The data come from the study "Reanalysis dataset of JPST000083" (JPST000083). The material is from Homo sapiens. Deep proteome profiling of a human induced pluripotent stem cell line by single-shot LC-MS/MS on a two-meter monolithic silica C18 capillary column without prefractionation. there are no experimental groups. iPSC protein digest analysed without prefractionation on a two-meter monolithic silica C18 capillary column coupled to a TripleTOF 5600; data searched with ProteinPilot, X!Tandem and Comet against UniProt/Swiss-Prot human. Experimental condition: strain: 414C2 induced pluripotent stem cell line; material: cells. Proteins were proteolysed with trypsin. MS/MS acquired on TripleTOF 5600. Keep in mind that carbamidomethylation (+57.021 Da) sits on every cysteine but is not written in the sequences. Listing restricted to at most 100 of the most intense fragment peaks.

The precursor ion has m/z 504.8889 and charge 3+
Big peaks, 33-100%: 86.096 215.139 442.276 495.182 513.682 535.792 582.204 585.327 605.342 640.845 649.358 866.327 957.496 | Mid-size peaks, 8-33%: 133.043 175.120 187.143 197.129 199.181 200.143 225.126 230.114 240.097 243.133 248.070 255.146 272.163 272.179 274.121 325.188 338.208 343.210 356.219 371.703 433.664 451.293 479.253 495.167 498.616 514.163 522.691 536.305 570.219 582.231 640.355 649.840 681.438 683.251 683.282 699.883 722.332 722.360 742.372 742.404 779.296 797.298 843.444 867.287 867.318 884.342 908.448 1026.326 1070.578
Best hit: ELLLCSNTSCCR
Probability: 99%
Mods: only the fixed ones
Theoretical neutral mass: 1511.6531 Da
Mass error: -5.4 ppm
Explained intensity: 42%
Bond coverage: 9 of 11
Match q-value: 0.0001
Observed mass: 1511.645 Da
Assigned peaks: 175.120 is y1 +R | 495.182 is y3 +CC | 582.204 is y4 +S | 683.251 is y5 +T | 797.298 is y6 +N | 884.342 is y7 +S | 522.691 is y8++ +C | 243.133 is b2 +EL | 356.219 is b3 +L | 779.296 is y6-H2O | 866.327 is y7-H2O | 867.318 is y7-NH3 | 433.664 is y7-H2O++ | 513.682 is y8-H2O++ | 514.163 is y8-NH3++ | 570.219 is y9-H2O++ | 225.126 is b2-H2O | 338.208 is b3-H2O | 451.293 is b4-H2O | 215.139 is a2 | 248.070 is internal CS | 274.121 is internal LC | 86.096 is immonium L/I | 133.043 is immonium C(cam)